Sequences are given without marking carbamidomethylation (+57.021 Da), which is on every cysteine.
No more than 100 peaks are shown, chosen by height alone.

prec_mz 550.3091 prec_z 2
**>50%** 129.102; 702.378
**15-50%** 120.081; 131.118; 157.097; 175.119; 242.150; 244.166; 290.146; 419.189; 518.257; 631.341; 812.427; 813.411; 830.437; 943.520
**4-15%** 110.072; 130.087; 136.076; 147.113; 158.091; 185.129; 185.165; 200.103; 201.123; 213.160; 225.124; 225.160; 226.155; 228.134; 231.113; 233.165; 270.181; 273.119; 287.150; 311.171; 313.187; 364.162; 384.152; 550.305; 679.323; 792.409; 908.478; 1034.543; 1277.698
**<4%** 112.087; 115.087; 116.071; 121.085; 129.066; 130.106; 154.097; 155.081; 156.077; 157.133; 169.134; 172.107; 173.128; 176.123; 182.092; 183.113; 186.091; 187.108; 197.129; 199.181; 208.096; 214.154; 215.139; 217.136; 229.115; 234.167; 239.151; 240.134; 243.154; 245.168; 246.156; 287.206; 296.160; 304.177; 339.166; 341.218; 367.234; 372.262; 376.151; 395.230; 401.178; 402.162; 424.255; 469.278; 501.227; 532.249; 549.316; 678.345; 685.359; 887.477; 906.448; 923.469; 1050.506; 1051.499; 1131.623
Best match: GVLQALVEDR (99%)
PTMs: none | Formula: C47H82N14O16 | Precursor mass error: +0.3 ppm | Backbone bonds with an ion: 8 of 9 | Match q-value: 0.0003 | Observed mass: 1098.604 Da
Interpreted peaks: 112.087 [imm R-NH3]; 129.102 [a2]; 130.106 [a2 13C]; 157.097 [b2]; 157.133 [internal AL-CO]; 158.091 [y1-NH3]; 172.107 [internal QA-CO]; 175.119 [y1]; 176.123 [y1 13C]; 185.129 [internal AL]; 185.165 [internal VL-CO]; 200.103 [internal QA]; 213.160 [internal VL]; 214.154 [internal LQ-CO]; 242.150 [internal LQ]; 243.154 [internal LQ 13C]; 270.181 [b3]; 273.119 [y2-NH3]; 290.146 [y2]; 313.187 [internal LQA]; 341.218 [internal VLQ]; 401.178 [y3-H2O]; 402.162 [y3-NH3]; 419.189 [y3]; 469.278 [b5]; 501.227 [y4-NH3]; 518.257 [y4]; 550.305 [prec²⁺]; 631.341 [y5]; 685.359 [y6-NH3]; 702.378 [y6]; 812.427 [y7-H2O]; 813.411 [y7-NH3]; 830.437 [y7]; 908.478 [b9-NH3]; 943.520 [y8]

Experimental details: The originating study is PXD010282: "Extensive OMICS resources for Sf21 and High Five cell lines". The study's record names Spodoptera frugiperda and Trichoplusia ni. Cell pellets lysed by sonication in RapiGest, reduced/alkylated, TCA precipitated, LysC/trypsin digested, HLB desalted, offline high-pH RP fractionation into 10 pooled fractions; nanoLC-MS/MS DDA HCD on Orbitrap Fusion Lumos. Sample conditions: strain: Sf21; material: cells; extract: tryptic peptides, high pH reversed-phase prefractionated; method: MaxQuant Andromeda peak list, HCD FTMS. Enzyme: trypsin. Fragment peaks have been charge-reduced to 1+ wherever their charge could be determined.